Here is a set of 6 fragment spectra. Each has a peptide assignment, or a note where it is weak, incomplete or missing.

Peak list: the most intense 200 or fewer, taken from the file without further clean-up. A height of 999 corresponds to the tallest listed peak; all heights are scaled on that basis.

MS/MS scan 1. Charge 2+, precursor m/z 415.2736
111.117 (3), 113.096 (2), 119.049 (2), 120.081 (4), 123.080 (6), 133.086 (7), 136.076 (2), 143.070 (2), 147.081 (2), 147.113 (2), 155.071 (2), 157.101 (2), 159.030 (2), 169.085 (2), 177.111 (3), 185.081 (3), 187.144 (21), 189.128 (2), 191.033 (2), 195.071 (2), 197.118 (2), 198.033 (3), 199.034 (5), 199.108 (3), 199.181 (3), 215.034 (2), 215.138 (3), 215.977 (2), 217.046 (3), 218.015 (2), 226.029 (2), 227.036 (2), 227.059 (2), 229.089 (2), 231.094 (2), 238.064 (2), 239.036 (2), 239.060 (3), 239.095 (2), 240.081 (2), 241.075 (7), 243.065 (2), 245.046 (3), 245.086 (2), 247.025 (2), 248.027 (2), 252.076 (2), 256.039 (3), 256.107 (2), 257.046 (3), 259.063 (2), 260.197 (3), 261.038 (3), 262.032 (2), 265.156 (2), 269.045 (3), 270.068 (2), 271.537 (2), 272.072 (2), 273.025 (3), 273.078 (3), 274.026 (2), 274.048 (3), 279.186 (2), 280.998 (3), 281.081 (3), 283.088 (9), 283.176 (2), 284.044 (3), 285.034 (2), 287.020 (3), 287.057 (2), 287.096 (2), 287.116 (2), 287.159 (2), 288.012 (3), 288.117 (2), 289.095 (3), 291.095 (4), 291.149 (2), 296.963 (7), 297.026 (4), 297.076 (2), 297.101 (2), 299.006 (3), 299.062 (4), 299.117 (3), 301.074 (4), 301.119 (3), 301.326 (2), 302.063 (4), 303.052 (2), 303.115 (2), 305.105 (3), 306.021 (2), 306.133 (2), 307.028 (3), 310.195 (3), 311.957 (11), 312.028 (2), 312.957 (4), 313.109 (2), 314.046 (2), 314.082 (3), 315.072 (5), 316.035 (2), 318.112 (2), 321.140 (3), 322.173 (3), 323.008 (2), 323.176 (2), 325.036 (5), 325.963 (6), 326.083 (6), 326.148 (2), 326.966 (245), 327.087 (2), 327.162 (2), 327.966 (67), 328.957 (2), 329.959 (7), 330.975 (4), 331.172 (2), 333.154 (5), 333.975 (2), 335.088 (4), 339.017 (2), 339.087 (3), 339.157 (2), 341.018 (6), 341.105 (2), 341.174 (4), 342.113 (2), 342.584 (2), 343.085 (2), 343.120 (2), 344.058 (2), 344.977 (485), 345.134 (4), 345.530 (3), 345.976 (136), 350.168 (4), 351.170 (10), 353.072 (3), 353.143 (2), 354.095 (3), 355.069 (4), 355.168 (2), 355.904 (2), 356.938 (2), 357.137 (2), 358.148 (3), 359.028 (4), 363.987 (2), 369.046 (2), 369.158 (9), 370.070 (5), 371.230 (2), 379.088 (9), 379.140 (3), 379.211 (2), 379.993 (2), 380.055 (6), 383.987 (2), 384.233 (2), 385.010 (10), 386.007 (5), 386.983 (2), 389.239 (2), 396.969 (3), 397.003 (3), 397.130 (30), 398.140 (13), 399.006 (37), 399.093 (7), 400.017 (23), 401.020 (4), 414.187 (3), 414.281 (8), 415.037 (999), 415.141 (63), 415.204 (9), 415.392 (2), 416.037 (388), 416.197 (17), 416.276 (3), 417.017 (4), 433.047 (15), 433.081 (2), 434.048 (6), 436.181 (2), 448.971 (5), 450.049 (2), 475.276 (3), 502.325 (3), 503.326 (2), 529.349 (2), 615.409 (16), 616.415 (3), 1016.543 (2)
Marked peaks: 147.113 -> y1 | 187.144 -> a2 | 215.138 -> b2 | 371.230 -> y3-18 | 389.239 -> y3 | 502.325 -> y4 | 615.409 -> y5 | 616.415 -> y5 isotope
Putative peptide: LTLLLEK [0.40] or anything else [0.60]

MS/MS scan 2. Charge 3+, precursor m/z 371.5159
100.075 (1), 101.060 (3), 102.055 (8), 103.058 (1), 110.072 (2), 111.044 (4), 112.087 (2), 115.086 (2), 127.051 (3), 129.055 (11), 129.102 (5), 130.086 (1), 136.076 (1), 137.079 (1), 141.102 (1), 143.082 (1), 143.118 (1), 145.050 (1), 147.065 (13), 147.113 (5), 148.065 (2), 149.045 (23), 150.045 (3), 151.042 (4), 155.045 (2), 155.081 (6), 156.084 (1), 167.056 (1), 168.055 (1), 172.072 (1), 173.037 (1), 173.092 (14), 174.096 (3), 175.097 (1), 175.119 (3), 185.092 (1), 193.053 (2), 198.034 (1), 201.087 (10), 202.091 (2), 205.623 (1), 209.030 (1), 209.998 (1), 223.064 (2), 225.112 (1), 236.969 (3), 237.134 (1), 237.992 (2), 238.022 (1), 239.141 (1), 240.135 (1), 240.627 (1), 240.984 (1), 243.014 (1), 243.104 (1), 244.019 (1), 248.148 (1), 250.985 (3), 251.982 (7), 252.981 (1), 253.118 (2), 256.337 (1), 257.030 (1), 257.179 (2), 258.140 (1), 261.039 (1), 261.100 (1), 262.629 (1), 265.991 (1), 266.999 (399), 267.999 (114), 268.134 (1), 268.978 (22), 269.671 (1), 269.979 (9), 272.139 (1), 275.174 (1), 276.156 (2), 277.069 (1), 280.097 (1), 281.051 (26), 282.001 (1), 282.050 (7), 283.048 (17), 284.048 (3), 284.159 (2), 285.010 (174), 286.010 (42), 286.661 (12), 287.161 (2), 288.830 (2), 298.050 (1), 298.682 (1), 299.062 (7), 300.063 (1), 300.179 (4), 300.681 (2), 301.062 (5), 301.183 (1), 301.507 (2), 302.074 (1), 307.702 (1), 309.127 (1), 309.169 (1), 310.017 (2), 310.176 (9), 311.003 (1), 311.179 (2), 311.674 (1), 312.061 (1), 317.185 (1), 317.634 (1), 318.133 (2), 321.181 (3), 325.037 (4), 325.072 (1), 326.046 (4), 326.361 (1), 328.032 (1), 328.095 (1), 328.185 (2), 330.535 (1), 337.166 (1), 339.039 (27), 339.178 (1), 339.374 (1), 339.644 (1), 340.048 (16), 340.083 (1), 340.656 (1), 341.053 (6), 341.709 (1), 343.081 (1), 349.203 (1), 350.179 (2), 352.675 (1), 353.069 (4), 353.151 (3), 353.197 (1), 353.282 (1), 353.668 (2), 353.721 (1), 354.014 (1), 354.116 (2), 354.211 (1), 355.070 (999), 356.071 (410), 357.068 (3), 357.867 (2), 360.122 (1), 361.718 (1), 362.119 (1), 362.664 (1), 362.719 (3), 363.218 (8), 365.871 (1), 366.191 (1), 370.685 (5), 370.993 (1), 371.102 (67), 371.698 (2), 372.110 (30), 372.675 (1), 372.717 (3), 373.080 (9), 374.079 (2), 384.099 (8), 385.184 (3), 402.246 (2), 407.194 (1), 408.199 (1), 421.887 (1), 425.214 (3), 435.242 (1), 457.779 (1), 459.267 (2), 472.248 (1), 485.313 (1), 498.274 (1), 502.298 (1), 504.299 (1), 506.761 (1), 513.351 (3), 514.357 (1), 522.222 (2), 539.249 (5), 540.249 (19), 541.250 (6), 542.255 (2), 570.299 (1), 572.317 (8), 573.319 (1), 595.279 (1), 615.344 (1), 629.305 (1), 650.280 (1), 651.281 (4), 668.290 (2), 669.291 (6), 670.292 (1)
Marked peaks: 102.055 -> Imm-E | 103.058 -> Imm-E isotope | 129.102 -> y1-18 | 130.086 -> y1-17 | 147.113 -> y1 | 321.181 -> y3 | 650.280 -> y6-18 | 651.281 -> y6-18 isotope | 668.290 -> y6 | 669.291 -> y6 isotope | 670.292 -> y6 2nd isotope
Putative peptide: KVESMDTSSK as its M+1 isotope [0.30] or anything else [0.70]

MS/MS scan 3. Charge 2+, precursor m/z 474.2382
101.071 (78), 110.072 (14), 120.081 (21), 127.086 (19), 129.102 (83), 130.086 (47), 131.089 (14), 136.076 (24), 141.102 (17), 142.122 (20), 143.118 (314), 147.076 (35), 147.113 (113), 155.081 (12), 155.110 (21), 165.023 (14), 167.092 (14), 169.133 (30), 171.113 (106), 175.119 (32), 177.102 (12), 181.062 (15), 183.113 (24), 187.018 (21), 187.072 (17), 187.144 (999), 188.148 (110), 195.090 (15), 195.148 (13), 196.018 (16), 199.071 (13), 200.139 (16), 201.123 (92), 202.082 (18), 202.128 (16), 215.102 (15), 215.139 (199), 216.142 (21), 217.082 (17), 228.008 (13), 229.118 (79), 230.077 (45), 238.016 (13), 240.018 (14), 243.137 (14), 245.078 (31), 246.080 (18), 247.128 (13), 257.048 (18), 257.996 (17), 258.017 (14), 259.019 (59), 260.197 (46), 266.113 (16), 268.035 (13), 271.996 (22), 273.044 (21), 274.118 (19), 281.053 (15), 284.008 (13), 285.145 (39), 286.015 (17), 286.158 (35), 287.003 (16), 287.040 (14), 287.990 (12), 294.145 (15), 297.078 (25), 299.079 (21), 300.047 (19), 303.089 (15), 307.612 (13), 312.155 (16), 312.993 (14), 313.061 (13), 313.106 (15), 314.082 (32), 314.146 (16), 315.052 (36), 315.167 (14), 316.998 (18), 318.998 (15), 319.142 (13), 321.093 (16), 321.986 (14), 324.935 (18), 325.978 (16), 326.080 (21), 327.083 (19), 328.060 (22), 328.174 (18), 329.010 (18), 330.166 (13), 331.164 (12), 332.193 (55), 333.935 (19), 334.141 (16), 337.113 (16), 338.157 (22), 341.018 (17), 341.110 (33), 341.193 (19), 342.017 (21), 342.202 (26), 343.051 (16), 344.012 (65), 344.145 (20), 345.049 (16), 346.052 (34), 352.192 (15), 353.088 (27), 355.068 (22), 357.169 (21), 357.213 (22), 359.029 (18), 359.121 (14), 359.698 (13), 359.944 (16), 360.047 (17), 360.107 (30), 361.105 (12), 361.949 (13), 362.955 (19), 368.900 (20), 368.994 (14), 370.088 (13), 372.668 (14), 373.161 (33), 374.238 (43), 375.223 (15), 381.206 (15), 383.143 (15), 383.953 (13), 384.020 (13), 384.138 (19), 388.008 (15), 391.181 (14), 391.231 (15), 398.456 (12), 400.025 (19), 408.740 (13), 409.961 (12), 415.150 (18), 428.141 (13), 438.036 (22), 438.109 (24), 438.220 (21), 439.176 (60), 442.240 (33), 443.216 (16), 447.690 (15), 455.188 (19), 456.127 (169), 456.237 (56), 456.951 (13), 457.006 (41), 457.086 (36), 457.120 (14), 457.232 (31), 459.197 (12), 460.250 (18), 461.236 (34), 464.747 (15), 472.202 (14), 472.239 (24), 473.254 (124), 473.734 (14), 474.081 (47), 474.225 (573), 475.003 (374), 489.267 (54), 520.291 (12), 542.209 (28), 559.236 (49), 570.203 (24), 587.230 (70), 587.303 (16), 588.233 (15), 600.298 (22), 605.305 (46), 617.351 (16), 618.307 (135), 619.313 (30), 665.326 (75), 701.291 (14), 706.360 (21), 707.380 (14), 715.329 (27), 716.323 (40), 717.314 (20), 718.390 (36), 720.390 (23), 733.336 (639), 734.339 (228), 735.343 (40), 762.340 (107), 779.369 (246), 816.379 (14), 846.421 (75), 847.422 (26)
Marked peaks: 129.102 -> y1-18 | 130.086 -> y1-17 | 131.089 -> y1-17 isotope | 147.113 -> y1 | 187.144 -> a2 | 188.148 -> a2 isotope | 201.123 -> int(LD-28) | 202.082 -> int(DN-28) | 202.128 -> int(LD-28) isotope | 215.139 -> b2 | 216.142 -> b2 isotope | 217.082 -> int(DE-28) | 229.118 -> int(LD) | 230.077 -> int(DN) | 245.078 -> int(DE) | 260.197 -> y2 | 312.155 -> b3-18 | 330.166 -> b3 | 341.110 -> int(EDN-18) | 357.213 -> y3-17 | 359.121 -> int(EDN) | 374.238 -> y3 | 472.202 -> int(EDNL) | 472.239 -> y4-17 | 489.267 -> y4 | 600.298 -> y5-18 | 618.307 -> y5 | 619.313 -> y5 isotope | 715.329 -> y6-18 | 733.336 -> y6 | 734.339 -> y6 isotope | 735.343 -> y6 2nd isotope | 846.421 -> y7 | 847.422 -> y7 isotope
Putative peptide: TLDEDNLK [0.99]
Formula: C39H66N10O17; Explained intensity: 38%; Organism: Drosophila melanogaster; Residues the ladder does not order: none

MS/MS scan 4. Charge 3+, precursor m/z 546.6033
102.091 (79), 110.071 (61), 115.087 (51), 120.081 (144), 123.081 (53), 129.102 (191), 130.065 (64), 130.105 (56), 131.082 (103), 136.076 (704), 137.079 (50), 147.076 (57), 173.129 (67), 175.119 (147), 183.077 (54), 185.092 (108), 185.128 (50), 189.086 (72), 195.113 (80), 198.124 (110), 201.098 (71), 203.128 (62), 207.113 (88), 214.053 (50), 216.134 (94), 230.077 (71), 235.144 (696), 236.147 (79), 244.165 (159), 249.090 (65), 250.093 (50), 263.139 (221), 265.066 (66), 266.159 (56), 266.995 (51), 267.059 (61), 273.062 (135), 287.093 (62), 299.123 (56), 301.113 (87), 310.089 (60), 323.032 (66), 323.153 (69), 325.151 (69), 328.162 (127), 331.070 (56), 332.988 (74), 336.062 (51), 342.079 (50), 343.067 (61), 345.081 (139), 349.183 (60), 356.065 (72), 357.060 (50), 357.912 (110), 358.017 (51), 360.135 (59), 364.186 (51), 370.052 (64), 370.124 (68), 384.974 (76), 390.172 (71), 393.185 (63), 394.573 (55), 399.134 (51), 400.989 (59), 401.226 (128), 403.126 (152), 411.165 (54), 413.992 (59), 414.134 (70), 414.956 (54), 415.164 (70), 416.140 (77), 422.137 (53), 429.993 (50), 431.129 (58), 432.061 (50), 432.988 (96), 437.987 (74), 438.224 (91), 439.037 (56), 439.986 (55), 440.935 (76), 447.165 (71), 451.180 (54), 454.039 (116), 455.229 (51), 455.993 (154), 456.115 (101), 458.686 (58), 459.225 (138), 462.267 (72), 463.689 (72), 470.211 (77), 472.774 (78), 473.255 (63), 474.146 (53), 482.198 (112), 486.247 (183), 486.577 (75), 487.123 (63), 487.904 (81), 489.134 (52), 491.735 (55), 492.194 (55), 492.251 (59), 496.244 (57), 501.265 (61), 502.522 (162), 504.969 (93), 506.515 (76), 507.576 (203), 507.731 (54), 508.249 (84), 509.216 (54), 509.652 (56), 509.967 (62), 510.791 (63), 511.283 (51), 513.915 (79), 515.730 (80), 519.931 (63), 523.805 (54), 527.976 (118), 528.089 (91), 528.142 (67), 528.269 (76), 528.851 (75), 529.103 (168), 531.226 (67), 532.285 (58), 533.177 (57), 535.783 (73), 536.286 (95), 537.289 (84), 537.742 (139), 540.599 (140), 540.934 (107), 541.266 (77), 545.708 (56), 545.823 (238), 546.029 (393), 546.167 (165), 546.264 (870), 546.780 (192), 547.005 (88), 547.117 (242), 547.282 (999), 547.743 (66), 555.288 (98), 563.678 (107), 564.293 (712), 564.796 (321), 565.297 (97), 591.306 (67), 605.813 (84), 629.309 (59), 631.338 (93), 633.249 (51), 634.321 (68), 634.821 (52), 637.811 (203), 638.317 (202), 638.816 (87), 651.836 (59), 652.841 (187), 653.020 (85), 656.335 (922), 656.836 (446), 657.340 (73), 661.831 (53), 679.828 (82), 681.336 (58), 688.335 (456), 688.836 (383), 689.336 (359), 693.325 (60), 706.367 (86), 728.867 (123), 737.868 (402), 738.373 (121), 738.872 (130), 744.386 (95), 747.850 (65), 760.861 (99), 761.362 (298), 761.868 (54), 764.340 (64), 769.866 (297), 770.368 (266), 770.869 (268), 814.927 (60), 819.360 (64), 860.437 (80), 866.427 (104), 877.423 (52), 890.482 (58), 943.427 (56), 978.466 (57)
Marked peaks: nothing assigned
Putative peptide: unidentified

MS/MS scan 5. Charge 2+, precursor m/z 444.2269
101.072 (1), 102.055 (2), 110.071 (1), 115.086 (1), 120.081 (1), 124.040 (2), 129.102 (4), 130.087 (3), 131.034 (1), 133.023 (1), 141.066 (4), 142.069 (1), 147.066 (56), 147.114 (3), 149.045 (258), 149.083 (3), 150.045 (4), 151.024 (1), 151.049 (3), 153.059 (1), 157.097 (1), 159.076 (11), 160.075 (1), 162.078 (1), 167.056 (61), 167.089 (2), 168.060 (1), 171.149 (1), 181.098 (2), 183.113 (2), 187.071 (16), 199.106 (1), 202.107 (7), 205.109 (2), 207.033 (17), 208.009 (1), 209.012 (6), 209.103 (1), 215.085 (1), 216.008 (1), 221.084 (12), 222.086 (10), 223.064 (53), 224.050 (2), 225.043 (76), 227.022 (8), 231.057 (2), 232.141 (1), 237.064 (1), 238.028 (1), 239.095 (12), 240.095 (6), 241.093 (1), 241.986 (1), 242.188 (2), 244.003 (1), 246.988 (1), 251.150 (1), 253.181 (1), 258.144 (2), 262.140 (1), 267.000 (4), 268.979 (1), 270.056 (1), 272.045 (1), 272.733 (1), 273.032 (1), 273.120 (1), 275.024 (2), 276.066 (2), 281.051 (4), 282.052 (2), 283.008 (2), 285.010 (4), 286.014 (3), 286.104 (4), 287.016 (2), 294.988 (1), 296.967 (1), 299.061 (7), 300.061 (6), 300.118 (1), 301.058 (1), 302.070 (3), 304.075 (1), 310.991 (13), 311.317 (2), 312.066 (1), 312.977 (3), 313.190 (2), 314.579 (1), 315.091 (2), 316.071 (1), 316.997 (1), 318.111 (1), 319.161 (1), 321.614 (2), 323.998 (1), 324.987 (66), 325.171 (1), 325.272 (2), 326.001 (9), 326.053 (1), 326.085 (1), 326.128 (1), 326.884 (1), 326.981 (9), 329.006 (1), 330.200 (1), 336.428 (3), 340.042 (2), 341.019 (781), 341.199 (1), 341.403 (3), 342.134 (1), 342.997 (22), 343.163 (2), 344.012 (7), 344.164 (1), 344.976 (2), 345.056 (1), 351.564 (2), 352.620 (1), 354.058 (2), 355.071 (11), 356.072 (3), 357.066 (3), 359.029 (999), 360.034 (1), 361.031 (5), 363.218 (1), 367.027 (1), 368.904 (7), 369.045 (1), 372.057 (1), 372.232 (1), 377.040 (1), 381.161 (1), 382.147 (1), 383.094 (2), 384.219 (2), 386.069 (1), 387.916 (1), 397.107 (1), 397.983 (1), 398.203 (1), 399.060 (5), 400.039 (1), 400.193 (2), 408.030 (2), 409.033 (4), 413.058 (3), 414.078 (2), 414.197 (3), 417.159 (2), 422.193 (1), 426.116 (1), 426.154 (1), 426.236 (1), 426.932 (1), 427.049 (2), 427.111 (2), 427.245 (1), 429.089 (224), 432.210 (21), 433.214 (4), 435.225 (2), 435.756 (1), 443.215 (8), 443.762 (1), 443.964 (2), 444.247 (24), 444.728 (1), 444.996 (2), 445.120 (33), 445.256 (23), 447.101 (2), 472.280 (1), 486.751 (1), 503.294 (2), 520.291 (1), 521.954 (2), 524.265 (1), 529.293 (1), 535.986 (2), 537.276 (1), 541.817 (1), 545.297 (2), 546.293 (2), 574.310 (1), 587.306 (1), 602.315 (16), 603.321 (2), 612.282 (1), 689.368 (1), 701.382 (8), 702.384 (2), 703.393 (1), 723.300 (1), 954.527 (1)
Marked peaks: nothing assigned
Putative peptide: no reliable match

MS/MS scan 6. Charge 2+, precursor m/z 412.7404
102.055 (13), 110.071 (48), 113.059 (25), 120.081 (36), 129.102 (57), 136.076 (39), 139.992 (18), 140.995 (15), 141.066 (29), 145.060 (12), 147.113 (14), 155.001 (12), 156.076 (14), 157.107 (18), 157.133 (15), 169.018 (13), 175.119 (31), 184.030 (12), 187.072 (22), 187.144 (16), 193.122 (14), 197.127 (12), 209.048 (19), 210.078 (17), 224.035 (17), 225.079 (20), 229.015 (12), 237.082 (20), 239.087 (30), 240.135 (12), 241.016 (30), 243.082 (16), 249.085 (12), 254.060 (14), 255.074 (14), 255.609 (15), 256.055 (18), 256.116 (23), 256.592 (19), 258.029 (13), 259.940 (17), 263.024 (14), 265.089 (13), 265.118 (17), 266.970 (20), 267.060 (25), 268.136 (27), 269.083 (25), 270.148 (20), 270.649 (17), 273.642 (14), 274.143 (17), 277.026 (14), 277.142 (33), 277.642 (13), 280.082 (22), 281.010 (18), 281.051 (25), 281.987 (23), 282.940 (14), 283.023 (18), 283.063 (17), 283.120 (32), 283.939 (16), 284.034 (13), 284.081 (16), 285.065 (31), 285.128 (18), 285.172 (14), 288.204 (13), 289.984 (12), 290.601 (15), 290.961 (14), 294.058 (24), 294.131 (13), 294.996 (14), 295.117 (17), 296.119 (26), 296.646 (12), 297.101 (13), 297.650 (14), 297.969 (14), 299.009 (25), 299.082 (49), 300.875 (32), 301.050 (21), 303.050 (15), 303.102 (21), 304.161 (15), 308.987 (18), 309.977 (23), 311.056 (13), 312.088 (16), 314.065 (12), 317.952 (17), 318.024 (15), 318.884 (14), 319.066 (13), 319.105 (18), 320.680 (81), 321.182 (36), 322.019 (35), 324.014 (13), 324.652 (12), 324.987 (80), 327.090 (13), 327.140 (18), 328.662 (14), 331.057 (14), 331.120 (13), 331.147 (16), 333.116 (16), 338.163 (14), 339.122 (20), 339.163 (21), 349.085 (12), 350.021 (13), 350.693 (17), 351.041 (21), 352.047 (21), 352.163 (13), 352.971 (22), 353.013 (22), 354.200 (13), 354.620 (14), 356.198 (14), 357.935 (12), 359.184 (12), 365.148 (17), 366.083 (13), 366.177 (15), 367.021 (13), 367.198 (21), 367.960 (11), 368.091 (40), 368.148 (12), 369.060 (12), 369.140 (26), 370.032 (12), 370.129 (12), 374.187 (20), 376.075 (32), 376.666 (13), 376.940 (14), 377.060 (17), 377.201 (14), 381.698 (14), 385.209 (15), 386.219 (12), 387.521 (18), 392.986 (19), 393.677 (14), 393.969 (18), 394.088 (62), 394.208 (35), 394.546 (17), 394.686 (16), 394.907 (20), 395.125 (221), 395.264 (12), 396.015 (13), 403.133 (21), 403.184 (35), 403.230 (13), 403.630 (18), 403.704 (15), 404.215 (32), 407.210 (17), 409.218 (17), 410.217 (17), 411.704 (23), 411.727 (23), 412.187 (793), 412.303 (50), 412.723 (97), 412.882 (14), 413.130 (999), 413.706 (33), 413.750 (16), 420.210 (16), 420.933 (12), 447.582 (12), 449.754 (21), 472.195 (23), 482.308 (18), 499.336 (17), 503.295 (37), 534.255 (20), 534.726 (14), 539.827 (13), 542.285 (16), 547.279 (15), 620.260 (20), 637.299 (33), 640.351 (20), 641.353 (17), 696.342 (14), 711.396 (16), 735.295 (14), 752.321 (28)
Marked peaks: 110.071 -> Imm-H | 157.107 -> y1-18 | 157.133 -> a2 | 175.119 -> y1 | 288.204 -> y2 | 320.680 -> y5(2+) | 321.182 -> y5(2+) isotope | 356.198 -> y6(2+) | 409.218 -> b4 | 503.295 -> y4 | 640.351 -> y5 | 641.353 -> y5 isotope | 711.396 -> y6
Putative peptide: IAHSQIR [0.75] or anything else [0.25]

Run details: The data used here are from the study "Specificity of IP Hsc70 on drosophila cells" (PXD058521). The sample comes from Drosophila melanogaster. The study checks the specificity of a polyclonal anti-Hsc70-4 antibody in Drosophila S2 cells. Proteins were immunoprecipitated with anti-Hsc70-4 or a control IgG from S2naive cells, which do not take up dsRNA, and from S2Xpress cells, which were adapted to protein-free medium and do take it up. Co-precipitated proteins were identified by LC-MS/MS. Sample conditions: material: cells. Digestion enzyme: trypsin. Which instrument and fragmentation? Q Exactive HF and HCD.